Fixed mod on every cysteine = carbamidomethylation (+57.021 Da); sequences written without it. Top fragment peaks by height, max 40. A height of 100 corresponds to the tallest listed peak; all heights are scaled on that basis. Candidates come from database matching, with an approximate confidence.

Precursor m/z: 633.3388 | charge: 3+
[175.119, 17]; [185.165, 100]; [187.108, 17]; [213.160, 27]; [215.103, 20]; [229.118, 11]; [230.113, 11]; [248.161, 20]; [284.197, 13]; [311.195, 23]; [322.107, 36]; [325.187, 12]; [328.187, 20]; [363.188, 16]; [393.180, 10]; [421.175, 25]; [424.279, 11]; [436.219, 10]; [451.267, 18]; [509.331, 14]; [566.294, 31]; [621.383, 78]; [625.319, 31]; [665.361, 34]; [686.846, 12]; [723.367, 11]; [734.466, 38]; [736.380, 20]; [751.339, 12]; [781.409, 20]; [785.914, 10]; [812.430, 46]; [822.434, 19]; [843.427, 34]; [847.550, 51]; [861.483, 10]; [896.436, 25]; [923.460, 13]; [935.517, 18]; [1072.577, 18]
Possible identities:
1) VIDVVDNAHLVEQAFTK, probability 0.99
Modified residues: none
Monoisotopic mass: 1896.9945 Da
Precursor mass error: +0.0 ppm
Matched intensity: 32%
Protein match: TCTP domain-containing protein (EHI_021360, C4M051)
Location: 67-83
Precursor neutral mass: 1896.995 Da
Peak labels:
m/z 248.161: y2
m/z 723.367: y6
m/z 822.434: y7
m/z 935.517: y8
m/z 1072.577: y9
m/z 686.846: y12^2
m/z 736.380: y13^2
m/z 785.914: y14^2
m/z 843.427: y15^2
m/z 213.160: b2
m/z 328.187: b3
m/z 185.165: a2

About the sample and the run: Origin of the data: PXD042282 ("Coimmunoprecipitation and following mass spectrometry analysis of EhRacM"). Organism: Entamoeba histolytica HM-1:IMSS. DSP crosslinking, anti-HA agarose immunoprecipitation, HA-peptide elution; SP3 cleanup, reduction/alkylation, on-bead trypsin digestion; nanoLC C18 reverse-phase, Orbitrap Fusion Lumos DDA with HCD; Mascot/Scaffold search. Conditions of this sample: strain: HM-1:IMSS; material: trophozoites; genotype: HA-EhRacM overexpression; treatment: DSP crosslinking; medium: BIS medium; extract: anti-HA co-immunoprecipitation eluate. Proteolysis: trypsin. Measured on Orbitrap Fusion Lumos.